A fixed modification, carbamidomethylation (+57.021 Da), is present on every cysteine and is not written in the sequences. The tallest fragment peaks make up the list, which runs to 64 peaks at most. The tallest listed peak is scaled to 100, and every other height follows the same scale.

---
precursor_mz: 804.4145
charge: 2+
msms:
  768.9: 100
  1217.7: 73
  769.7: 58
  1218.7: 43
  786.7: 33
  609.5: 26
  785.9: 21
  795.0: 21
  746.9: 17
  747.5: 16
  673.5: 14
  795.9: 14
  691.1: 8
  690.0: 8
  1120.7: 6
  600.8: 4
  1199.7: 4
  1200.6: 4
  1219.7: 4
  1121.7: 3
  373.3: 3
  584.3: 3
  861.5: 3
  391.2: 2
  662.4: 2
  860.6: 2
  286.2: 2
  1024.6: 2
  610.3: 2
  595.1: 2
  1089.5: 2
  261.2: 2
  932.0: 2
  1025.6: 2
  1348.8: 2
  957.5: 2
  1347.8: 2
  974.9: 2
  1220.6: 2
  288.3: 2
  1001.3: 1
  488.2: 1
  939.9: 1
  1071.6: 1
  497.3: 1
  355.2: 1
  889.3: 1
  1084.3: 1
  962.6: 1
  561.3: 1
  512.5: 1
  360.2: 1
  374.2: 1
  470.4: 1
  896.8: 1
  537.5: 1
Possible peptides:
1. DFKPPYIYSHVNK - 99%
Modifications: none | Theoretical neutral mass: 1606.8144 Da | Mass error: +0.0 ppm | Backbone bonds with an ion: 9 of 12 | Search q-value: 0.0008 | Protein's organism: Saccharomyces cerevisiae | Neutral mass: 1606.814 Da | Residues the ladder does not order: P5-Y6, H10-V11, N12-K13
What each peak is:
261.2	y2+
373.3	b3-H2O+
391.2	b3+
497.3	y4+
584.3	y5+
609.5	y10++
673.5	y11++
746.9	y12++
747.5	y6+
860.6	y7+
861.5	b7+
1024.6	b8+
1120.7	y9+
1121.7	y9+ 13C
1199.7	y10-H2O+
1217.7	y10+
1218.7	y10+ 13C

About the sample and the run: Derived from Saccharomyces cerevisiae. The sample: material: Snf2-GFP affinity purification; extract: GFP nanobody pull-down, in-gel trypsin digest. The proteins underwent trypsin digestion. What were the spectra measured on? Orbitrap Fusion. The fragment scans are low resolution (about ±0.5 m/z).